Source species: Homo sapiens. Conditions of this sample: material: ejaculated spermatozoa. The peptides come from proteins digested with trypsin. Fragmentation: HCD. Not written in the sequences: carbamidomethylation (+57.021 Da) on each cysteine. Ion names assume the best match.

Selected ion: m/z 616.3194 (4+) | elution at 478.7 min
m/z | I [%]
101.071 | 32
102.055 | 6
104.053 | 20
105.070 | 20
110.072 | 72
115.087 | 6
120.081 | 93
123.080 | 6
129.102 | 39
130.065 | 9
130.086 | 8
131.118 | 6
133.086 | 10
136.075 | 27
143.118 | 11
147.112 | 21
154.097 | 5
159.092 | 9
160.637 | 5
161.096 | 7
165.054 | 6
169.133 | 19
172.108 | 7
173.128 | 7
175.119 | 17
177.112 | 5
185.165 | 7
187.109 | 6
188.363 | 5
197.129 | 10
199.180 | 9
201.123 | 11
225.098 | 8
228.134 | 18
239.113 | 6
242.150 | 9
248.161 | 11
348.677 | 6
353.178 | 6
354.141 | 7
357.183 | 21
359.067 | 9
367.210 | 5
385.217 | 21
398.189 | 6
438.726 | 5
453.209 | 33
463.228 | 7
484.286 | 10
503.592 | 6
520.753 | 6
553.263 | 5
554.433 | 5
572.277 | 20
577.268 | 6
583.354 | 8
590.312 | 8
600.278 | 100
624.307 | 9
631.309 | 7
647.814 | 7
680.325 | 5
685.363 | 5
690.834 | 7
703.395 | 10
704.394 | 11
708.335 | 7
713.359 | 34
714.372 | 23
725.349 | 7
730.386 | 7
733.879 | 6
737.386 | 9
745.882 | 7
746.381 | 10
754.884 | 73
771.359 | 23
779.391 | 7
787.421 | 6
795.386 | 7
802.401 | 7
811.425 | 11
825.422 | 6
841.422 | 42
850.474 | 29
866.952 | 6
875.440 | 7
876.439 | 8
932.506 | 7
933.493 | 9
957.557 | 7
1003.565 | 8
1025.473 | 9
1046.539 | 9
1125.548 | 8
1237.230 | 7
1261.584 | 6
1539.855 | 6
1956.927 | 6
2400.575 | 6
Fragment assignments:
ion	m/z
y1 +K	147.11
y2 +T	248.16
y3 +H	385.22
y4 +V	484.29
y5 +V	583.35
y8 +FAM	932.51
y9 +N	1046.54
y13 2+	754.88
y13 3+	503.59
y14 2+ +L	811.43
b2 +HS	225.10
b3 +E	354.14
b4 +V	453.21
b5 +F	600.28
b6 +L	713.36
b6 2+	357.18
b7 +Q	841.42
y1-H2O	129.10
y1-NH3	130.09
y3-H2O	367.21
y11-H2O 2+	647.81
y13-H2O 2+	745.88
y13-NH3 2+	746.38
y15-NH3 2+	866.95
a5	572.28
a6	685.36
int(PV-CO)	169.13
int(PV)	197.13
int(HT)	239.11
int(LQ)	242.15
int(PVEH)	463.23
int(PVEHN)	577.27
imm. Q	101.07
imm. E	102.06
imm. M	104.05
imm. H	110.07
imm. F	120.08
Interpretation: HSEVFLQLPVEHNFAMVVHTK (very strong)
Monoisotopic mass: 2461.2576 Da
Error: -3.7 ppm
Backbone bonds with an ion: 14 of 20
From protein: Nuclear pore membrane glycoprotein 210-like (NUP210L, Q5VU65)
Order taken from the database: H1-S2, P9-H12, F14-M16